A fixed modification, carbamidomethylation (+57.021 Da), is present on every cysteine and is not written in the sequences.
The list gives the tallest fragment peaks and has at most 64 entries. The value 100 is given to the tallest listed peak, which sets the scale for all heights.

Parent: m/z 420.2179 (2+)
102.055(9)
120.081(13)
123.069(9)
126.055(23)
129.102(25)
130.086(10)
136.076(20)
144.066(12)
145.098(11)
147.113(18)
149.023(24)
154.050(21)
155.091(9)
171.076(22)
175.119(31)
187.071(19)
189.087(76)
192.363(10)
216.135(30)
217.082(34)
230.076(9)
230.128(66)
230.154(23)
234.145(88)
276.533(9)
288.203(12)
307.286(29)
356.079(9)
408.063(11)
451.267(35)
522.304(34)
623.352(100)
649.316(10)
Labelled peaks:
102.055	immonium E
136.076	immonium Y
175.119	y1+
189.087	a2+
217.082	b2+
288.203	y2+
451.267	y3+
522.304	y4+
623.352	y5+
Top candidate: SETAYLR
Estimated probability: 99%
Other candidates: n/a
Calculated mass: 838.4185 Da; Bond coverage: 5 of 6; Observed mass: 838.421 Da; Stretches of unproven order: S1-E2

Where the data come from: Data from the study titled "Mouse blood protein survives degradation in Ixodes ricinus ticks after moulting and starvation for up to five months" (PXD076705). Organism(s): Ixodes ricinus. Conditions of this sample: material: whole tick protein extract (pooled ticks). The digestion used trypsin. The mass spectrometer used was Q Exactive HF, with HCD as the fragmentation method.